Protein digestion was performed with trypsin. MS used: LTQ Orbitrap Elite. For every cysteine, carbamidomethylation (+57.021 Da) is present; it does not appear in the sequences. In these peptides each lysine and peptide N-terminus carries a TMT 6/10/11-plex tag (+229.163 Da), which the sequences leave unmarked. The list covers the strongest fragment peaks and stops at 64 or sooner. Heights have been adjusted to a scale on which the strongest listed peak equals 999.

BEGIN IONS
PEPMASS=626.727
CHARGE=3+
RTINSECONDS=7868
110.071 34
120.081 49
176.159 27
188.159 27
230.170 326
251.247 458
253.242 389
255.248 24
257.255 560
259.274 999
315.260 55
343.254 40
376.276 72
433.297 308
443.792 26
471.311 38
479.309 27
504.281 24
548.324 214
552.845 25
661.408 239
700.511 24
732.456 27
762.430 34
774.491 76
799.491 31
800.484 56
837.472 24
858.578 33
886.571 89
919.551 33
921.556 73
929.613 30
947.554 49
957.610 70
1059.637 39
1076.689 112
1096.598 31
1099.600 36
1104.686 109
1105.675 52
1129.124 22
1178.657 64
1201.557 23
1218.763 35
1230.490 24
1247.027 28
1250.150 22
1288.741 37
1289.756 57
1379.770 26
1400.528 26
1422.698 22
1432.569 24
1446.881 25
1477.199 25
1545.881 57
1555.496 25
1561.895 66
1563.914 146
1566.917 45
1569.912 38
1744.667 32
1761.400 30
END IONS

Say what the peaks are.
- 120.081: F immonium
- 230.170: intact tag
- 315.260: a1
- 343.254: b1
- 376.276: y1
- 433.297: y2
- 443.792: b4(2+)
- 479.309: b5(2+)
- 548.324: y3
- 552.845: b6(2+)
- 661.408: y4
- 700.511: b2
- 774.491: y5
- 858.578: a4
- 886.571: b4
- 921.556: y6
- 929.613: a5
- 957.610: b5
- 1076.689: a6
- 1104.686: b6
- 1178.657: y9

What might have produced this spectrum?
1. IKGEAFILN[Deamidated]GK, probability 99%

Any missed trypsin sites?
The enzyme failed to cut after K2, giving a count of 1.

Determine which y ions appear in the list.
y1, y2, y3, y4, y5, y6 and y9.